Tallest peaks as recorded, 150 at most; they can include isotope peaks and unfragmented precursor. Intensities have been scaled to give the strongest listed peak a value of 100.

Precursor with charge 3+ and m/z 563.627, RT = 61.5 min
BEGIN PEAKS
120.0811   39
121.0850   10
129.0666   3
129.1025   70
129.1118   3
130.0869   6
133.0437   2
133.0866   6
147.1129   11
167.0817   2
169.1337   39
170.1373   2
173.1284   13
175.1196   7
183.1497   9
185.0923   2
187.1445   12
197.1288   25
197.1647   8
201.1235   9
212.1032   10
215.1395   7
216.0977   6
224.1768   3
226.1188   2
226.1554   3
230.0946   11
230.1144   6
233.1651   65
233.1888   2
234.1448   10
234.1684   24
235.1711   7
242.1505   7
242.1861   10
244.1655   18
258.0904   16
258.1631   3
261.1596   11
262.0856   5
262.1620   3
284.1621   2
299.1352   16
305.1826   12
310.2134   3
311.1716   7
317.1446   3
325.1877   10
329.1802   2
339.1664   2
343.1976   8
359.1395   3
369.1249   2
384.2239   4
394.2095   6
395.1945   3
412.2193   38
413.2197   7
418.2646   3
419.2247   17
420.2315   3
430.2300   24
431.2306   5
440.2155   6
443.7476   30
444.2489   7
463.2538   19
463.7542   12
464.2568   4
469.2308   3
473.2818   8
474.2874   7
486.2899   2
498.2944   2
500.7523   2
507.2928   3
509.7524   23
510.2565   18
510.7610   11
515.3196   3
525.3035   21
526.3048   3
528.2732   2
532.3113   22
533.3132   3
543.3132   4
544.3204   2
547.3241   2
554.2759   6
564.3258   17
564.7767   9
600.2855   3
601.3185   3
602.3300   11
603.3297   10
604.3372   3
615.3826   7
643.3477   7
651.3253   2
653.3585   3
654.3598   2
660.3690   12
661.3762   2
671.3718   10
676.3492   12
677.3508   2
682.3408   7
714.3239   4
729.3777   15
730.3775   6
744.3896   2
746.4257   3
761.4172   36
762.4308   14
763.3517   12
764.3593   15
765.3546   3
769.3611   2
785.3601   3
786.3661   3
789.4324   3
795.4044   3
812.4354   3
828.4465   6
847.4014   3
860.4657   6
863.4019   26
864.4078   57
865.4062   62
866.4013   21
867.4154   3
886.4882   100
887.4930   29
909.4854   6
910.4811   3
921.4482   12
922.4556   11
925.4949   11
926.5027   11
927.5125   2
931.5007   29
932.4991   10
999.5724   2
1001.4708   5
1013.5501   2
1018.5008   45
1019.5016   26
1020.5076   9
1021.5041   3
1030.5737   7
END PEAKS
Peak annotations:
ion	m/z
y1	147.11
y2	234.14
y3	305.18
y4	419.22
y5	532.31
y6	660.37
y7	761.42
y8	921.45
y9	1018.50
y9 2+	509.75
b2	201.12
b3	329.18
b4	430.23
b5	543.31
b6	671.37
y1-H2O	129.10
y1-NH3	130.09
y6-NH3	643.35
y7-NH3	744.39
y9-NH3	1001.47
y9-H2O 2+	500.75
b3-H2O	311.17
b4-H2O	412.22
b5-H2O	525.30
b6-H2O	653.36
a2	173.13
a5	515.32
internal SQT-H2O	299.14
internal SQT	317.14
internal QTI-H2O	325.19
internal QTI	343.20
internal PC[+57.0215]T	359.14
internal PC[+57.0215]TQL	600.29
internal PC[+57.0215]TQLN	714.32
imm C(cam)	133.04
b4-H2O isotope	413.22
y4 isotope	420.23
b4 isotope	431.23
y9 2+ isotope	510.26
y9 2+ 2nd isotope	510.76
b5-H2O isotope	526.30
y5 isotope	533.31
b5 isotope	544.32
b6-H2O isotope	654.36
y6 isotope	661.38
y8 isotope	922.46
y9 isotope	1019.50
y9 2nd isotope	1020.51
y9 3rd isotope	1021.50
Proposed peptides:
1) LSQTIQPC[+57.0215]TQLNASK (confidence 0.99)
Molecular formula: C70H121N21O25S
Theoretical neutral mass: 1687.8563 Da
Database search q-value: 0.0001
Precursor neutral mass: 1687.859 Da
Probable second peptide in the scan: ISPVQDIEPK, 2+, precursor 563.31. Ions: y2 244.17, y4 486.29, y5 601.32, y6 729.38, y7 828.45, y8 925.49

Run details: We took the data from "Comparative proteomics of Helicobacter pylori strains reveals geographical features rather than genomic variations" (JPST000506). Recorded for this sample: organism: Helicobacter pylori. Digested with trypsin.